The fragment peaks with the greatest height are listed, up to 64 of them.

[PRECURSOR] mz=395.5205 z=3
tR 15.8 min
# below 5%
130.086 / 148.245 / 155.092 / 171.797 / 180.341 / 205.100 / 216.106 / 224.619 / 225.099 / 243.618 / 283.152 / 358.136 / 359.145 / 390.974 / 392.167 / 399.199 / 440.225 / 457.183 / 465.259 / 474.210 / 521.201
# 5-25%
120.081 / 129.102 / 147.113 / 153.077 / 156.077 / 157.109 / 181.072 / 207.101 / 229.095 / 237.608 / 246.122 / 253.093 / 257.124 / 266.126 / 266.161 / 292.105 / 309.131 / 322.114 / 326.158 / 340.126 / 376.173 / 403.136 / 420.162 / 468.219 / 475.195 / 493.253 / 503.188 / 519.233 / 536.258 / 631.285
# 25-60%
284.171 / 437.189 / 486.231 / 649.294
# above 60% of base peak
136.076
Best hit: [Carbamyl]-HQQVYSDHK
Probability correct: 90%
Precursor mass error: +2.2 ppm
Share of listed intensity explained: 68%
Backbone bonds with an ion: 8 of 8
Peaks accounted for: 129.102 is y1-H2O, 130.086 is y1-NH3, 136.076 is imm. Y, 147.113 is y1, 153.077 is a1, 181.072 is b1, 225.099 is int(DH-CO), 243.618 is y4^2, 253.093 is int(DH), 257.124 is int(QQ), 266.161 is y2-H2O, 284.171 is y2, 292.105 is b2-NH3, 309.131 is b2, 322.114 is int(SDH-H2O), 340.126 is int(SDH), 399.199 is y3, 420.162 is b3-NH3, 437.189 is b3, 468.219 is y4-H2O, 486.231 is y4, 503.188 is int(YSDH), 519.233 is b4-NH3, 536.258 is b4, 631.285 is y5-H2O, 649.294 is y5

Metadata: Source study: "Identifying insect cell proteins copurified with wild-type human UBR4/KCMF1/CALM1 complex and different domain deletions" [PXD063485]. organism=Trichoplusia ni. Recorded for this sample: strain: High Five cells; material: purified recombinant human UBR4/KCMF1/CALM1 complex with copurified insect proteins; extract: HisTrap affinity and size-exclusion purification. Protease used: trypsin. Spectra were recorded on Orbitrap Exploris 480 using HCD fragmentation.